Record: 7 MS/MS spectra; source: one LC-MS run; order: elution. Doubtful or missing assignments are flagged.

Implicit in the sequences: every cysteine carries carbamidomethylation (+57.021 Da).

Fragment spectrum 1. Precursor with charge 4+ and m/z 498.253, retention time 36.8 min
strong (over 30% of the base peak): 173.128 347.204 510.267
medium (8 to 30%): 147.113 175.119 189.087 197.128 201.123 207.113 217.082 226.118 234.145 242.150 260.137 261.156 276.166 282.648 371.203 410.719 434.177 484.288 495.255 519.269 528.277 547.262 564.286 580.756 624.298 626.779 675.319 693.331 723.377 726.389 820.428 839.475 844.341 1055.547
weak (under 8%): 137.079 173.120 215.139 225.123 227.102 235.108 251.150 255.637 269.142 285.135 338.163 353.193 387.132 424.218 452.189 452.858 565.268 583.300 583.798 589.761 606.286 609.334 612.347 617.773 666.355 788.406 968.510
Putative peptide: EQHGLQLQ(+0.98)SEINQLHSK
Probability: 0.85
Other candidates: EQHGLQLQSEINQLHSK via the M+1 peak (0.15)
Source protein: Early endosome antigen 1 (EEA1, Q15075); Protein positions: 406-422; Taxon: Homo sapiens
Peak identities (top candidate):
- y1, 147.113
- y2, 234.145
- b6-18^2, 338.163
- y3-18, 353.193
- y3, 371.203
- b4-18, 434.177
- b4, 452.189
- y4, 484.288
- y9-18^2, 519.269
- y9^2, 528.277
- b5-18, 547.262
- b5, 565.268
- y10-18^2, 583.798
- y5, 612.347
- b11-17^2, 624.298
- b6-18, 675.319
- b6, 693.331
- y6, 726.389
- b7-18, 788.406
- y7, 839.475
- y8, 968.510
- y9, 1055.547

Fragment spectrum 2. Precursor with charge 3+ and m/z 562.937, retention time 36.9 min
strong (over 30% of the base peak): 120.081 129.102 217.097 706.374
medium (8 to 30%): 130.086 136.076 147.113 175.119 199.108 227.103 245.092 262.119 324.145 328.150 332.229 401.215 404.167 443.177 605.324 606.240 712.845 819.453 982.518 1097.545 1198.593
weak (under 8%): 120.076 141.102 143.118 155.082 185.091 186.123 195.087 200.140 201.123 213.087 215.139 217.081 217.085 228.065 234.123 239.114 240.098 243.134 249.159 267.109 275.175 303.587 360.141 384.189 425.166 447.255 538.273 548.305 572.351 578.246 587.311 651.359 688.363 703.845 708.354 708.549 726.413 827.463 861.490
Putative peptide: FNPETDYLTGTDGKK via the M+1 peak
Probability: 0.90
Source protein: Aconitate hydratase, mitochondrial (ACO2, Q99798); Protein positions: 507-521; Taxon: Homo sapiens
Peak identities:
- F immonium, 120.081
- y1-18, 129.102
- y1-17, 130.086
- Y immonium, 136.076
- y1, 147.113
- int. GK, 186.123
- int. PE-28, 199.108
- int. LT, 215.139
- int. TD, 217.081
- int. PE, 227.103
- a2, 234.123
- b2-17, 245.092
- b2, 262.119
- int. PET, 328.150
- y3, 332.229
- int. PETD, 443.177
- y4, 447.255
- y5, 548.305
- y6-18, 587.311
- y6, 605.324
- int. PETDY, 606.240
- y7-18, 688.363
- y13-18^2, 703.845
- y7, 706.374
- y13^2, 712.845
- y8, 819.453
- y9, 982.518
- y10, 1097.545
- y11, 1198.593

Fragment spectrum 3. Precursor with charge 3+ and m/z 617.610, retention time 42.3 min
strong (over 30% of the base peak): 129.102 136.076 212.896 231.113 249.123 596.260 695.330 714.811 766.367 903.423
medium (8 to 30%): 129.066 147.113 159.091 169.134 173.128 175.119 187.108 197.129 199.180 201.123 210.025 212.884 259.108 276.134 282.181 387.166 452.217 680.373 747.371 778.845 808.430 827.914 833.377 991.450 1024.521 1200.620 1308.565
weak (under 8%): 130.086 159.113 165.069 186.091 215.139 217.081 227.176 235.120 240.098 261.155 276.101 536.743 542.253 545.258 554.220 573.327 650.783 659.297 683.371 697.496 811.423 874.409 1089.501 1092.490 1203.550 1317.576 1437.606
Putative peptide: EFQQNNWHAVGCGFR via the M+1 peak
Probability: 0.90
Source protein: Methionine adenosyltransferase 2 subunit beta (MAT2B, Q9NZL9); Protein positions: 47-61; Taxon: Homo sapiens
Peak identities:
- W immonium, 159.091
- y1, 175.119
- a2, 249.123
- b2-18, 259.108
- b3-18, 387.166
- y8^2, 452.217
- y9-17^2, 536.743
- y9^2, 545.258
- y5, 596.260
- y11-17^2, 650.783
- y11^2, 659.297
- y6, 695.330
- y12-17^2, 714.811
- y7, 766.367
- y13-17^2, 778.845
- y8, 903.423
- y9, 1089.501
- y10, 1203.550

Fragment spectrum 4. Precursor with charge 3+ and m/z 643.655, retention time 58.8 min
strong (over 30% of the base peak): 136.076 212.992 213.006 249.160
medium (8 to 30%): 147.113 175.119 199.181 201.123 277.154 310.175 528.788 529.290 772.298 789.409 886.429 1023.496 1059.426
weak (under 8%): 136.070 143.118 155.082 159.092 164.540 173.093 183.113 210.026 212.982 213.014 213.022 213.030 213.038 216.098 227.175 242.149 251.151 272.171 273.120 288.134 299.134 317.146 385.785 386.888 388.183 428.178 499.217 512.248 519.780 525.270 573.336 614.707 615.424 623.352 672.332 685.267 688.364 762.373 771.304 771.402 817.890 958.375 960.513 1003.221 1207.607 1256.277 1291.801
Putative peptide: YLQSTQAIHDVFSQYK via the M+1 peak
Probability: 0.90
Source protein: Actin-histidine N-methyltransferase (SETD3, Q86TU7); Protein positions: 196-211; Taxon: Homo sapiens
Peak identities:
- Y immonium, 136.076
- y1, 147.113
- int. QS, 216.098
- int. LQ, 242.149
- a2, 249.160
- int. IH, 251.151
- b2, 277.154
- int. QST-18, 299.134
- y2, 310.175
- int. QST, 317.146
- b3-17, 388.183
- y8^2, 512.248
- y4, 525.270
- y5, 672.332
- y13^2, 762.373
- y6, 771.402
- y14-17^2, 817.890
- y7, 886.429
- y8, 1023.496
- y10, 1207.607

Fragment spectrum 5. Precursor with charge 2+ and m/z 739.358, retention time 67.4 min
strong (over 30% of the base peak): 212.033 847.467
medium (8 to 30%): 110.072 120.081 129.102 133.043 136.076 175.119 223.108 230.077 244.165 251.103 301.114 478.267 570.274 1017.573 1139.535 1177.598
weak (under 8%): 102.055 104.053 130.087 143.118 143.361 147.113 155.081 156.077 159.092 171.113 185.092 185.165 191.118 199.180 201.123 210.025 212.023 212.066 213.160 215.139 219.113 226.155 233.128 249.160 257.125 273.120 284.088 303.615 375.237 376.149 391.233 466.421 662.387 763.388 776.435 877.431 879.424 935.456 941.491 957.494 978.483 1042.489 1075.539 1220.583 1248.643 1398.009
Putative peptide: N(+0.98)NACGIANLASFPK
Probability: 0.60
Other candidates: NN(+0.98)ACGIANLASFPK (0.40)
The doubt is over which residue is modified.
Source protein: Cathepsin K (CTSK, P43235); Protein positions: 315-328; Taxon: Homo sapiens
Peak identities (top candidate):
- F immonium, 120.081
- y1-18, 129.102
- y1-17, 130.087
- C(cam) immonium, 133.043
- y1, 147.113
- b2-18, 212.066
- y2-18, 226.155
- b2, 230.077
- y2, 244.165
- a3, 273.120
- b3-17, 284.088
- b3, 301.114
- y3, 391.233
- y4, 478.267
- y6, 662.387
- y7, 776.435
- y8, 847.467
- y10, 1017.573
- y11, 1177.598
- y12, 1248.643

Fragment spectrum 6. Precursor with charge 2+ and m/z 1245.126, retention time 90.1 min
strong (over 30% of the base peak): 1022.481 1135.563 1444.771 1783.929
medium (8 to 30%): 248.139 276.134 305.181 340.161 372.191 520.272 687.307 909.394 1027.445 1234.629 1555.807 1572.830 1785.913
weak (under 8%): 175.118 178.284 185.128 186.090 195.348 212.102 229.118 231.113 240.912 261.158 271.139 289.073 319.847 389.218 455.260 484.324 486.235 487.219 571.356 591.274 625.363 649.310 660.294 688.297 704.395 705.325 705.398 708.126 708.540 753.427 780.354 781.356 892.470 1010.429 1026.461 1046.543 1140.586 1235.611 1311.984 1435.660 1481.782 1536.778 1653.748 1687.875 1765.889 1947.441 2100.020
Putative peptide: QFIDSNPNQPLVILEMESGASAK via the M+1 peak
Probability: 0.90
Source protein: Alanine--tRNA ligase, cytoplasmic (AARS1, P49588); Protein positions: 847-869; Taxon: Homo sapiens
Peak identities:
- int. NP, 212.102
- int. ID, 229.118
- a2, 248.139
- int. FI, 261.158
- b2, 276.134
- y3, 305.181
- int. PNQ, 340.161
- b3-17, 372.191
- b3, 389.218
- b4-18, 486.235
- b4-17, 487.219
- y6, 520.272
- b5, 591.274
- y7, 649.310
- b6-18, 687.307
- b6-17, 688.297
- b6, 705.325
- y8, 780.354
- y8 13C, 781.356
- y17^2, 892.470
- y9, 909.394
- y10, 1022.481
- b9-18, 1026.461
- b9-17, 1027.445
- y11, 1135.563
- y12, 1234.629
- precursor-18^2, 1235.611
- y14, 1444.771
- y15-17, 1555.807
- y15, 1572.830
- y17, 1783.929
- y20, 2100.020

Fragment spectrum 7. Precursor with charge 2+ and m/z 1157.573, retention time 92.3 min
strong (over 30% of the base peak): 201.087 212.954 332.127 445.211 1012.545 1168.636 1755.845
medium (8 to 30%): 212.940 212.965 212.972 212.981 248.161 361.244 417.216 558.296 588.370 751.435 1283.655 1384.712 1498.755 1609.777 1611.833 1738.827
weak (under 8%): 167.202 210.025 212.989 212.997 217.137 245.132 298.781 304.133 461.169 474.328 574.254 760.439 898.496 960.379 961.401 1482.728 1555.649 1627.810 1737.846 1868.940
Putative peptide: AEMIIEQNTDGVNFYNILTK via the M+1 peak
Probability: 0.90
Source protein: Retinoid-inducible serine carboxypeptidase (SCPEP1, Q9HB40); Protein positions: 256-275; Taxon: Homo sapiens
Peak identities:
- b2, 201.087
- int. MI-28, 217.137
- int. MI, 245.132
- y2, 248.161
- a3, 304.133
- b3, 332.127
- y3, 361.244
- a4, 417.216
- b4, 445.211
- y4, 474.328
- b5, 558.296
- y5, 588.370
- y6, 751.435
- y7, 898.496
- y8, 1012.545
- y10, 1168.636
- y11, 1283.655
- y12, 1384.712
- y13, 1498.755
- y14-17, 1609.777
- y15-18, 1737.846
- y15-17, 1738.827
- y15, 1755.845
- y16, 1868.940

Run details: Sample source (organism): Homo sapiens. The study tests a serum- and albumin-free culture approach for adipose-derived stem cells (ASCs) and uses it to assess how hypoxia changes the ASC proteome. ASCs from three donors were preconditioned for 24 h at 20 % or 1 % oxygen. Conditioned medium was split into a secretome (>30 kDa) and a peptidome (3–30 kDa) fraction, cell lysates gave the proteome, and each was measured in four biological replicates by label-free LC-MS/MS. Sample details: strain: primary adipose-derived stem cells; medium: StemPro E8 serum- and albumin-free medium; time: 24 h preconditioning; method: nanoUPLC C18 reversed phase, Q Exactive Plus, positive mode, label-free. The protease here was trypsin. The spectra were recorded with HCD fragmentation.